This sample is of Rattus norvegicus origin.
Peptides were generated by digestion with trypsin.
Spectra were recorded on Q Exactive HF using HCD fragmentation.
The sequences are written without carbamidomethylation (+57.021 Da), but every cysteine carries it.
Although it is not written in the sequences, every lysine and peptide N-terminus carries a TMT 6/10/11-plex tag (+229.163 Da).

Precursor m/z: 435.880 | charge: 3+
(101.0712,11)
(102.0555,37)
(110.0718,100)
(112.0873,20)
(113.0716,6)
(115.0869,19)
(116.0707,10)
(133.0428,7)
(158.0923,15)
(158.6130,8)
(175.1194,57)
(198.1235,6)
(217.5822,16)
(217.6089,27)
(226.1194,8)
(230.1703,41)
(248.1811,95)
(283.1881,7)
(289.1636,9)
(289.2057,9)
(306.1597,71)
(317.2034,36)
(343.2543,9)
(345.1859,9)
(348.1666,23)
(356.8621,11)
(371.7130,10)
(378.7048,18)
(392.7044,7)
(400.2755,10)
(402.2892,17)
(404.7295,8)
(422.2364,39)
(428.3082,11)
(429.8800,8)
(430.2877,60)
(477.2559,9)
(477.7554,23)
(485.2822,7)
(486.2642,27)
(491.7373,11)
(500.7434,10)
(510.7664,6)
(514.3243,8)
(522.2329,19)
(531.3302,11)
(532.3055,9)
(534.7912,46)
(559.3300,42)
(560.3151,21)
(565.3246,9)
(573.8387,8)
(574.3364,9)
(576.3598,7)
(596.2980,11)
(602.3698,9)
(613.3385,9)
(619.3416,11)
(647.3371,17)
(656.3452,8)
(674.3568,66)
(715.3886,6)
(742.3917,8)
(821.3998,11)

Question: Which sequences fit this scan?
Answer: IGCSHTDMR
Estimated probability: 99%

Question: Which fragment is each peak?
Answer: y1 = 175.1194, y2 = 306.1597, y4 = 522.2329, b1 = 343.2543, b2 = 400.2755, b3 = 560.3151, b4 = 647.3371, b5²⁺ = 392.7044, b7²⁺ = 500.7434, y1-NH3 = 158.0923, b7-H2O²⁺ = 491.7373, a3 = 532.3055, a4 = 619.3416, precursor-H2O³⁺ = 429.8800, immonium H = 110.0718, immonium R-NH3 = 112.0873, immonium C(cam) = 133.0428, tag ion = 230.1703

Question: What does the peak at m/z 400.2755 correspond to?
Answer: m/z 400.2755, ion b2, the first 2 residues (IG), charge 1+.

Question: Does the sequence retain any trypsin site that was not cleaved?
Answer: It has none.

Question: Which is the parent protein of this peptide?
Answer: E3 SUMO-protein ligase NSE2 (Nsmce2, Q4V8A0), residues 213 to 221.